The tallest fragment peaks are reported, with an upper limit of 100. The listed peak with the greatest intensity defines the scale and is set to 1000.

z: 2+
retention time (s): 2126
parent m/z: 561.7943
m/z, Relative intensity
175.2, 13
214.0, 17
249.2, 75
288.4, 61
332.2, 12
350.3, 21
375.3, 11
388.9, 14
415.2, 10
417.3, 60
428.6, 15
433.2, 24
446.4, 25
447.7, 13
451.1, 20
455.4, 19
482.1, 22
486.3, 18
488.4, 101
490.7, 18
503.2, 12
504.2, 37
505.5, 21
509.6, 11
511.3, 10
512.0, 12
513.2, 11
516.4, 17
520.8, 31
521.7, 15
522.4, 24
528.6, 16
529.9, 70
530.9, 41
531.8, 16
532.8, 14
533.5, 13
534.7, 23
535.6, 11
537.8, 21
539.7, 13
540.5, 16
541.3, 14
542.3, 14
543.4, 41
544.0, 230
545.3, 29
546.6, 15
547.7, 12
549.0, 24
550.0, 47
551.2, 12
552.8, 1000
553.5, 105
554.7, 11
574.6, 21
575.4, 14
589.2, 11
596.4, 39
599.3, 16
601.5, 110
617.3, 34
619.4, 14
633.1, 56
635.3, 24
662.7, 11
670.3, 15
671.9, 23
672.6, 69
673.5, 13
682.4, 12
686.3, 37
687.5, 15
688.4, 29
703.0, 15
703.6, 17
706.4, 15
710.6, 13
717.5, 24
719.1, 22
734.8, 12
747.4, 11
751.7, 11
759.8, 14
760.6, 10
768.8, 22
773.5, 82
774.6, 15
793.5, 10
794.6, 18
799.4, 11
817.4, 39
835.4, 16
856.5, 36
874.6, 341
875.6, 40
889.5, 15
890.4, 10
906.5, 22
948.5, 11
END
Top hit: TM(ox)TTALAELR, 0.99
Modifications: oxidation on M2
Molecular formula: C46H83N13O17S
Share of listed intensity explained: 56%
Bond coverage: 7 of 9
Neutral mass: 1121.574 Da
Stretches of unproven order: T1-M2, L9-R10
Annotated peaks:
parent-H2O^2+: 552.8
y8: 874.6
y5: 601.5
y4: 488.4
y7: 773.5
b2: 249.2
y6: 672.6
y2: 288.4
y3: 417.3
y8 13C: 875.6
b8-H2O: 817.4
b5-H2O: 504.2
y8-H2O: 856.5
b6-H2O: 617.3
b7-H2O: 688.4
b4-H2O: 433.2
b6: 635.3
b5: 522.4
b3: 350.3
y7 13C: 774.6
y6 13C: 673.5

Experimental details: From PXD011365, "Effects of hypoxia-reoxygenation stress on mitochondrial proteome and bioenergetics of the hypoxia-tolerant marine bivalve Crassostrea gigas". The sample was sourced from Magallana gigas. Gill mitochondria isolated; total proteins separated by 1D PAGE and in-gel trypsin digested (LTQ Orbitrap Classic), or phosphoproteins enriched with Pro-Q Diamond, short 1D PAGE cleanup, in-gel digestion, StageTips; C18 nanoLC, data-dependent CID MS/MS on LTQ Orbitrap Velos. Recorded for this sample: material: gill mitochondria. Digested with trypsin. How were the ions fragmented? By CID. Fragments were measured at unit resolution, so match them within 0.5 m/z.